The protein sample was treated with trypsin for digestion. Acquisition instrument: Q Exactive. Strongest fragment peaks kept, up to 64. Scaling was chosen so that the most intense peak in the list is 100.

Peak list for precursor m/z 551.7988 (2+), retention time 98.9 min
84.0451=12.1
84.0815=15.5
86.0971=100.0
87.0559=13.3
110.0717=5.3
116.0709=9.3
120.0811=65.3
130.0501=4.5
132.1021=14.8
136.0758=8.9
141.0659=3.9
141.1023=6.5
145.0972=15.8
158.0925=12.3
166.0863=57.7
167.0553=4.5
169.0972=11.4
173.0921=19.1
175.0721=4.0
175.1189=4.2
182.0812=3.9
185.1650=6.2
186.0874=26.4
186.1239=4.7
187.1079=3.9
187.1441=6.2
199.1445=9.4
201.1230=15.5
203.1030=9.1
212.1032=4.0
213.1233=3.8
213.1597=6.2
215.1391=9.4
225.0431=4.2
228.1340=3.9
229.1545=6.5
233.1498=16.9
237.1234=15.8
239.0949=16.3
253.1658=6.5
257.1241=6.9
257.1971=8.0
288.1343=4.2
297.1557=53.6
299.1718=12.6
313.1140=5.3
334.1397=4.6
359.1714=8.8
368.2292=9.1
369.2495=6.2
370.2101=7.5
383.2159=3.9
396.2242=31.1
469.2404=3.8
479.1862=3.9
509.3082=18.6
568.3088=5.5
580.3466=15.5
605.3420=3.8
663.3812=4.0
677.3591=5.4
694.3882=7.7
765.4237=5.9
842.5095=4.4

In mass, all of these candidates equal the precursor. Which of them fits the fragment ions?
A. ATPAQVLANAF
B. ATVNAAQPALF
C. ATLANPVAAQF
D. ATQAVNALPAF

A
A count of matched b and y ions gives 5 for A, 2 for B, 3 for C and 3 for D.

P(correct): 0.99
Ions assigned: {"166.0863": "y1 +F", "237.1234": "y2 +A", "173.0921": "b2 +AT", "469.2404": "b5 +PAQ", "568.3088": "b6 +V", "334.1397": "y3-NH3", "663.3812": "b7-H2O", "145.0972": "a2", "257.1241": "internal-ANA", "297.1557": "internal-PAQ", "299.1718": "internal-AQV", "370.2101": "internal-LANA", "396.2242": "internal-PAQV", "509.3082": "internal-PAQVL", "580.3466": "internal-PAQVLA", "84.0451": "imm. Q-NH3", "86.0971": "imm. L/I", "87.0559": "imm. N", "120.0811": "imm. F"}